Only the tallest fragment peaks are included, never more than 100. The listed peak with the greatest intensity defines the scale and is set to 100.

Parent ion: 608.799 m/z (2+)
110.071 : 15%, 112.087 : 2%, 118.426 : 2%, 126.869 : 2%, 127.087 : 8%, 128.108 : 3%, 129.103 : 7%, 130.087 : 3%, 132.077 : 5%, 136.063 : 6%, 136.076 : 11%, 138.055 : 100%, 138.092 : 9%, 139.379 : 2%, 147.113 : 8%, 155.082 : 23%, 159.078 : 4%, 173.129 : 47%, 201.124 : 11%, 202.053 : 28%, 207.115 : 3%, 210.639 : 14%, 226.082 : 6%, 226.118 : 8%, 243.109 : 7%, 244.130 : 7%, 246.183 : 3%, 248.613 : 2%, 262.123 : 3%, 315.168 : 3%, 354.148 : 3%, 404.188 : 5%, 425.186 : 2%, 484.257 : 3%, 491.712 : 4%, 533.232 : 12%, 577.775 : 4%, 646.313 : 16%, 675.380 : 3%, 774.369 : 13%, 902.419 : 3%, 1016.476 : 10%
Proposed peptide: SINQQIENDR
Est. probability: 0.99
Elemental formula: C48H81N17O20 | Theoretical neutral mass: 1215.5844 Da | Bond coverage: 6 of 9 | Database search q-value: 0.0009 | Protein: Global transcriptional regulator CodY (codY, P39779) | Location: 52-61 | Observed mass: 1215.583 Da | Termini: one end was not made by the enzyme | Residues whose order the peaks leave open: S1-I2, N8-R10
Peak identities: 112.09 [imm R-NH3], 173.13 [a_2+], 201.12 [b_2+], 315.17 [b_3+], 404.19 [y_3+], 533.23 [y_4+], 646.31 [y_5+], 774.37 [y_6+], 902.42 [y_7+], 1016.48 [y_8+]

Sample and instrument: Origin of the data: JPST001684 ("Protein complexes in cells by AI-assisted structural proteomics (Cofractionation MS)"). The sample under study is from Bacillus subtilis subsp. subtilis str. 168. Recorded for this sample: strain: 168. Protease: trypsin. The measurements were made on Q Exactive.